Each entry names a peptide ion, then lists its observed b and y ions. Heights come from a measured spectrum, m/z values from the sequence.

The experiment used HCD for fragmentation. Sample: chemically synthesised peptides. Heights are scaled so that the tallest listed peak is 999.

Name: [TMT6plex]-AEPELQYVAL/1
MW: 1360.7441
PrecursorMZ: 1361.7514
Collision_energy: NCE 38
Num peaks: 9
301.207 420 b1
430.250 999 b2
527.303 100 b3
656.345 639 b4
769.429 320 b5
897.488 480 b6
1060.551 160 b7
1159.620 40 b8
1230.657 10 b9

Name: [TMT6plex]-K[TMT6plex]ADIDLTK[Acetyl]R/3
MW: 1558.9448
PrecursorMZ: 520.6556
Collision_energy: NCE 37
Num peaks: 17
175.119 280 y1
294.218 90 b1++
329.736 50 b2++
387.250 999 b3++
443.792 50 b4++
446.272 50 y3
501.305 929 b5++
557.847 200 b6++
559.356 390 y4
608.371 170 b7++
674.383 80 y5
693.424 80 b8++
773.492 10 b3
787.467 200 y6
902.494 30 y7
973.531 50 y8
1001.603 10 b5

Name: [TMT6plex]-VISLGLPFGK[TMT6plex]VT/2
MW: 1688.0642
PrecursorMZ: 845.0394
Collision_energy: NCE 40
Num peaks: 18
329.239 999 b1
439.271 10 y6++
442.323 440 b2
529.355 480 b3
576.392 80 y3
633.413 190 y4
642.439 190 b4
699.460 669 b5
735.976 70 b10++
780.482 50 y5
812.544 250 b6
877.534 500 y6
990.619 30 y7
1047.640 80 y8
1113.687 10 b9
1160.724 20 y9
1247.756 40 y10
1360.840 20 y11